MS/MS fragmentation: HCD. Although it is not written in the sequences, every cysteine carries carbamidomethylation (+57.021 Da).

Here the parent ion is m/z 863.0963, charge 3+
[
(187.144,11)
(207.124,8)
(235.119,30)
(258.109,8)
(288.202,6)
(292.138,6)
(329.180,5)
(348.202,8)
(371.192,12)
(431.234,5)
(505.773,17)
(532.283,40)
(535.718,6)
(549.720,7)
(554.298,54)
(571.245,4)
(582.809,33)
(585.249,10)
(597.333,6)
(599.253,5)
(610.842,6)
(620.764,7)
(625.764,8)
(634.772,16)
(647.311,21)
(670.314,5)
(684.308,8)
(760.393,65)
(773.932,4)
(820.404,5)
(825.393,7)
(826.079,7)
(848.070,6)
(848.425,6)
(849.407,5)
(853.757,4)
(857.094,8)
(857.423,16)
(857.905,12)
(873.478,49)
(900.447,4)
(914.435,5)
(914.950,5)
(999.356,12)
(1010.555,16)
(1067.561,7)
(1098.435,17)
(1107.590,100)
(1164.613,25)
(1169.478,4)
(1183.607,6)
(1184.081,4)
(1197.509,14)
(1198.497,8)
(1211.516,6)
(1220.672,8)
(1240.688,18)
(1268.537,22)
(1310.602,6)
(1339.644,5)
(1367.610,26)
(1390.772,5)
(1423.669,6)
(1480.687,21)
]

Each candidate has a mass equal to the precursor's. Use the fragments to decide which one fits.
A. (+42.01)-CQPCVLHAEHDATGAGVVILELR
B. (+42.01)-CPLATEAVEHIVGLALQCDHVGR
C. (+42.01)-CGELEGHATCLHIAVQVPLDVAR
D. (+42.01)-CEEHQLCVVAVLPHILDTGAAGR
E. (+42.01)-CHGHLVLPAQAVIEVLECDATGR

D: (+42.01)-CEEHQLCVVAVLPHILDTGAAGR.

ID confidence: 99%
Peak assignments:
1107.590 y11
760.393 y8
554.298 y11++
873.478 y9
532.283 y6
235.119 internal PH
1367.610 b11
1268.537 b10
1480.687 b12
647.311 y7
505.773 y10++
1098.435 b8
634.772 b10++
857.423 parent-NH3+++
1197.509 b9
857.905 b14++
999.356 b7
684.308 b11++
625.764 b10-H2O++
348.202 internal LPH
207.124 internal PH-CO
857.094 parent-H2O+++
1220.672 y12
549.720 b8++
610.842 y12++
431.234 y5
599.253 b9++
914.435 b15++
1390.772 y14